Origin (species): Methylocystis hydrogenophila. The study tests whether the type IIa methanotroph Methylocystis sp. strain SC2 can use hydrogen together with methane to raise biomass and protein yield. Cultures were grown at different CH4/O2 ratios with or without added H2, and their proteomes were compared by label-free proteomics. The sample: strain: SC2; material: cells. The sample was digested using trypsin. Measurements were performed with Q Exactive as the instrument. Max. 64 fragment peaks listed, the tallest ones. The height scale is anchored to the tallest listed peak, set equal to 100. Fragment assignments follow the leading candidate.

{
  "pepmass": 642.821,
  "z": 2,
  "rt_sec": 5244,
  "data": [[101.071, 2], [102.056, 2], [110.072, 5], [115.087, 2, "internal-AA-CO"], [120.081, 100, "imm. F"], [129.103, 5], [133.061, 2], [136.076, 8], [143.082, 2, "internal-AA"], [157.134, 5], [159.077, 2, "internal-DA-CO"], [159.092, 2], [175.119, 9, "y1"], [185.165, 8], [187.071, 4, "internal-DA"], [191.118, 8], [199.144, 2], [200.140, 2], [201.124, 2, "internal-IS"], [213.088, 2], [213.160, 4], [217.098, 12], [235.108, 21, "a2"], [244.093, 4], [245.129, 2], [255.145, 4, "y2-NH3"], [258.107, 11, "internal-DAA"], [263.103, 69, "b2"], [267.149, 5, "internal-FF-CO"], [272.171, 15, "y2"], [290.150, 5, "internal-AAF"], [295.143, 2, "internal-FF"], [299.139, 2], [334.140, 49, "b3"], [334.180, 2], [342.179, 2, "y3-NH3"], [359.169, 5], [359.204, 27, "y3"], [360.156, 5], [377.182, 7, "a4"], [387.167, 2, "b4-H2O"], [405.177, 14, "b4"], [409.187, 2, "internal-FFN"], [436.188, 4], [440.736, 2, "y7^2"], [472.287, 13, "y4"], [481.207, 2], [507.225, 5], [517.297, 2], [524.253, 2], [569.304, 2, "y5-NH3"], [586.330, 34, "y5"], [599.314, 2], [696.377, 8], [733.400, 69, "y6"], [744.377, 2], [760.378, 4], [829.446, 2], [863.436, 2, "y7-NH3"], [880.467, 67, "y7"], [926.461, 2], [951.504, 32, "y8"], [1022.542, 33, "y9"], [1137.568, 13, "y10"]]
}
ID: FDAAFFNISPR
Est. probability: 0.99
Modified residues: none | Chemical formula: C61H85N15O16 | Monoisotopic mass: 1283.6299 Da | Neutral mass: 1283.627 Da | Residues the ladder does not order: none